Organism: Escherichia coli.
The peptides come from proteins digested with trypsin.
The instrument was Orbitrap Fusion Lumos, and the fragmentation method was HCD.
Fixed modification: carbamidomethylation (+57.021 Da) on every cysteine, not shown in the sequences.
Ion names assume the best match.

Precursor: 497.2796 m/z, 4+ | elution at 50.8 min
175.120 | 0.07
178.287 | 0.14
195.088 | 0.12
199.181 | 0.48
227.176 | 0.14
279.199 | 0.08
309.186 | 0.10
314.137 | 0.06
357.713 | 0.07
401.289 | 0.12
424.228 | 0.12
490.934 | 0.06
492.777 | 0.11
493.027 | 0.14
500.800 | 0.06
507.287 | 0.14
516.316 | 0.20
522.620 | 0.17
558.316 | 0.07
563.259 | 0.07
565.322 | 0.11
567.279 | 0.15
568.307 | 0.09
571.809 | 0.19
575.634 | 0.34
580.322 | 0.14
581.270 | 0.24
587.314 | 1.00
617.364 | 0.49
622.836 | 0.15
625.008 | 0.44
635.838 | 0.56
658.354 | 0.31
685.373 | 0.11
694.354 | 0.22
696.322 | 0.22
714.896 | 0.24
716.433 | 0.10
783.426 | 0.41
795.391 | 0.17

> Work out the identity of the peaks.
- y1, 175.120
- y4++, 279.199
- y8++, 500.800
- y9++, 565.322
- y10++, 622.836
- y11++, 658.354
- y12++, 714.896
- y13++, 783.426
- y13+++, 522.620
- y14+++, 568.307
- y15+++, 587.314
- y16+++, 625.008
- b2, 227.176
- b5, 558.316
- a2, 199.181
- parent-H2O++++, 492.777
- parent-NH3++++, 493.027
- internal GH, 195.088

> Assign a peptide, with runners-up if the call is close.
LIGHHIADEQVTDILRR
ID confidence: high, 99%

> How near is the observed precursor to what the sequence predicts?
+4.3 ppm, based on a calculated m/z of 497.2774.

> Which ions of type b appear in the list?
b2 and b5.